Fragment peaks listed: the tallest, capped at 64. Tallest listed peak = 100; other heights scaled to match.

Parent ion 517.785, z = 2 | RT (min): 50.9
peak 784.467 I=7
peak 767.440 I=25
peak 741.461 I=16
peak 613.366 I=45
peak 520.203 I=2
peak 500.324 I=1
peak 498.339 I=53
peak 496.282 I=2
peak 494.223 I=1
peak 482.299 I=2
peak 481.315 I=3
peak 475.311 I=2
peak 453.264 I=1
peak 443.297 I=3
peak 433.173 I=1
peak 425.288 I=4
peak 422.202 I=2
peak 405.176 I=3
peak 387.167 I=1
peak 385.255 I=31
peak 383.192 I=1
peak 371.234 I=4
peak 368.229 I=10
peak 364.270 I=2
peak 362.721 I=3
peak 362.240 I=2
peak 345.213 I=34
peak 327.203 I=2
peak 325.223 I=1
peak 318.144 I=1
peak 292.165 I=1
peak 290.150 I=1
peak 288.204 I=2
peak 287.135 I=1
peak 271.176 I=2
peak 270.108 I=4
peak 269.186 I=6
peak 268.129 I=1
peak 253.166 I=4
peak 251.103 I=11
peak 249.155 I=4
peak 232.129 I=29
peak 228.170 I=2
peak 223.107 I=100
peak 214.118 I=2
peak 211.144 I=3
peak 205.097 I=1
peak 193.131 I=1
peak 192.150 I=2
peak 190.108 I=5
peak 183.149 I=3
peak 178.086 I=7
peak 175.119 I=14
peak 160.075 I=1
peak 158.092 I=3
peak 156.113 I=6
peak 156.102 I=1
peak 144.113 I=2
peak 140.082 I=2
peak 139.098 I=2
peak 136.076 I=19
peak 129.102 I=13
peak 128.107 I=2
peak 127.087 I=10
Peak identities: 223.11 = a(2) | 498.34 = y(4) | 613.37 = y(5) | 385.26 = y(3) | 767.44 = y(6)-NH3 | 136.08 = imm. Y | 175.12 = y(1) | 251.10 = b(2) | 368.23 = y(3)-NH3 | 784.47 = y(6) | 211.14 = internal LP | 405.18 = b(3)-NH3 | 183.15 = internal LP-CO | 158.09 = y(1)-NH3 | 481.32 = y(4)-NH3 | 422.20 = b(3) | 271.18 = y(2)-NH3 | 288.20 = y(2) | 520.20 = b(4)-NH3 | 287.14 = internal K(carb)D
Best candidate: SYK(carb)DLPIR
Certainty: 0.90
Mods: carbamylation on K3
Molecular formula: C46H75N13O14
Calculated mass: 1033.5556 Da
Intensity explained: 63%
Bonds covered: 6 of 7
Source protein: Threonine--tRNA ligase (thrS, A0A918Q643)
Taxon: Echinicola pacifica
Measured neutral mass: 1033.555 Da

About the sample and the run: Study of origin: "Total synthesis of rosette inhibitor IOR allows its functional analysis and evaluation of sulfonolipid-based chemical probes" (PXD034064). Cleavage enzyme: trypsin.